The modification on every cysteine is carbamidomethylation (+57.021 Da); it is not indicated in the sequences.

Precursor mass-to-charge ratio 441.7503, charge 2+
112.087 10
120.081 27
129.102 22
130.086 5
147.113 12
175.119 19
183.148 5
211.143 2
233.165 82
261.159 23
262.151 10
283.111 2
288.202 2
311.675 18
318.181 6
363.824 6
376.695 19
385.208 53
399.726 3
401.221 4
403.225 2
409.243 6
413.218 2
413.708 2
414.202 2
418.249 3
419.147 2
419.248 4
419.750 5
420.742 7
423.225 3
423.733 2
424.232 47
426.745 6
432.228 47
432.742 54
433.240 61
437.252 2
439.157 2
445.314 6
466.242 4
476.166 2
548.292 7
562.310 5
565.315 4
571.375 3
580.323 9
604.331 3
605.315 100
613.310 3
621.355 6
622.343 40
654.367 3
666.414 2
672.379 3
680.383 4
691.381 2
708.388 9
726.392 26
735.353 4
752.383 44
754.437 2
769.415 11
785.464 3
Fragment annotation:
- y5-NH3, 605.32
- a2, 233.17
- parent-NH3++, 433.24
- parent-H2O++, 432.74
- y6++, 385.21
- y6-NH3, 752.38
- y5, 622.34
- Imm-F, 120.08
- b2, 261.16
- y1, 175.12
- y6-NH3++, 376.70
- y5++, 311.68
- y6, 769.42
- Imm-R-NH3, 112.09
- y2, 262.15
- b6, 708.39
- y4-NH3, 548.29
- b3, 318.18
- b5, 621.36
- y4, 565.32
- y3-NH3, 401.22
- y3, 418.25
- b5-NH3, 604.33
Proposed peptides:
#1 LFGFRSR (prob. 99%)
Modified residues: none; Explained intensity: 68%; Bonds covered: 6 of 6; Measured neutral mass: 881.486 Da; Residues whose order the peaks leave open: none

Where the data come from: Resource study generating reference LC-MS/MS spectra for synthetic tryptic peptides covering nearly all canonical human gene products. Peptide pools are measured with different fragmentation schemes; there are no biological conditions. Precursor fragmentation: HCD. The peptides are synthetic standards.